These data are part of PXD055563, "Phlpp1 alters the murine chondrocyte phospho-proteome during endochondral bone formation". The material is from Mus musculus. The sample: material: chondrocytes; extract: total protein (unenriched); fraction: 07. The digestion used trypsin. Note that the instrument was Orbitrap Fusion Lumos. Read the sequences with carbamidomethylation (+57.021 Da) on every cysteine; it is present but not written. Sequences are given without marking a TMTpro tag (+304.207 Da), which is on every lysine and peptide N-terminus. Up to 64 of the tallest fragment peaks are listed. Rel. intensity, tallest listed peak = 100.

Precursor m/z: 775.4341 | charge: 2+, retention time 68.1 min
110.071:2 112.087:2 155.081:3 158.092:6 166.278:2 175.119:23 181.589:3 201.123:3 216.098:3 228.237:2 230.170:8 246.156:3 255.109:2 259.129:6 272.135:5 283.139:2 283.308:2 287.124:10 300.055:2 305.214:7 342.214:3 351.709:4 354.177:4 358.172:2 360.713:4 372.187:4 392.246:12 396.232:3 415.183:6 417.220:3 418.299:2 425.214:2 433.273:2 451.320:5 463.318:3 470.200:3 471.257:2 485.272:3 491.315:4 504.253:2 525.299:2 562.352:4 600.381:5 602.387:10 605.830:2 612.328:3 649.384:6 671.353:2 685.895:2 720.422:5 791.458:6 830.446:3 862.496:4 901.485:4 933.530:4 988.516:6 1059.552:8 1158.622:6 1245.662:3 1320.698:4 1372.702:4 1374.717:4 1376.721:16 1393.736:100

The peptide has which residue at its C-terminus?
Arginine [R].

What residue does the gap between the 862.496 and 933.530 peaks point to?
Observed difference: 71.034. Matching residue: alanine (A). Residue mass: 71.037.

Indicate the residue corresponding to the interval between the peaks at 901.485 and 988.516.
gap=87.031; residue=serine (S); residue mass=87.032

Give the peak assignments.
112.09 = R-NH3 immonium; 158.09 = y1-NH3; 175.12 = y1; 272.14 = y2-NH3; 305.21 = intact tag; 392.25 = b1; 417.22 = y3; 463.32 = a2; 491.32 = b2; 504.25 = y4; 562.35 = b3; 649.38 = b4; 671.35 = y6-NH3; 720.42 = b5; 791.46 = b6; 830.45 = y8; 862.50 = b7; 901.49 = y9; 933.53 = b8; 988.52 = y10; 1059.55 = y11; 1158.62 = y12

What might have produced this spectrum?
SVASAAAALSQNR
Confidence: confident, 99%
Runners-up: none close

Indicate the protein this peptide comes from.
Dolichyl-diphosphooligosaccharide--protein glycosyltransferase subunit 2 (Rpn2, Q9DBG6), residues 254 to 266.

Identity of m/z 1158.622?
Ion: y12. m/z: 1158.622. Corresponds to the last 12 residues (VASAAAALSQNR), charge 1+.

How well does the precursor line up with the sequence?
That is an error of -0.5 ppm, since the calculated m/z is 775.4345.

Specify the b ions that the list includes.
b1, b2, b3, b4, b5, b6, b7 and b8.